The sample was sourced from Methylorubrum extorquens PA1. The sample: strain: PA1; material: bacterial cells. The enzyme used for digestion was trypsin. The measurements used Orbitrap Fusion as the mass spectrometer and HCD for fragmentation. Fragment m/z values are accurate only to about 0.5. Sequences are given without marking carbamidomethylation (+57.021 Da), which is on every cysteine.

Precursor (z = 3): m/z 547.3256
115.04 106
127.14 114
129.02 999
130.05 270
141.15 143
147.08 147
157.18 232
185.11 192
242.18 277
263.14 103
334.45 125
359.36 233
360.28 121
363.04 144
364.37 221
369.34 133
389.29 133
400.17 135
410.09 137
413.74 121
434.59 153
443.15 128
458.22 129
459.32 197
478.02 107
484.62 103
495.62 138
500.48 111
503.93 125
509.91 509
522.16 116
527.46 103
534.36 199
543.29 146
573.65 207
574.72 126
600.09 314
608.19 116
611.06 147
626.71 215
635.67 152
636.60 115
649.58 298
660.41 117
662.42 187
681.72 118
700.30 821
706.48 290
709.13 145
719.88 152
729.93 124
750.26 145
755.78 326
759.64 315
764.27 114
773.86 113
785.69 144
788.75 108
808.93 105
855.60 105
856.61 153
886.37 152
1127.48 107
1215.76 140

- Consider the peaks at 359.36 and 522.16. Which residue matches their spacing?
  Gap of 162.80 observed, consistent with residue mass 163.06 for tyrosine (Y).

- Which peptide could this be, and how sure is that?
  LKALMEVHPVYVLK
Confidence: 99%

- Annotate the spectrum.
  129.02 -> y1-H2O | 700.30 -> y12²⁺ or y6-H2O | 509.91 -> y13³⁺ | 242.18 -> b2 | 359.36 -> y3 | 157.18 -> b3²⁺ | 147.08 -> y1 | 608.19 -> y10²⁺ | 522.16 -> y4 | 764.27 -> y13²⁺ | 478.02 -> y8²⁺ | 855.60 -> y7

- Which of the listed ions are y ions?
  y1, y3, y4, y7, y8, y10 and y13.

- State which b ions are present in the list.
  b2 and b3.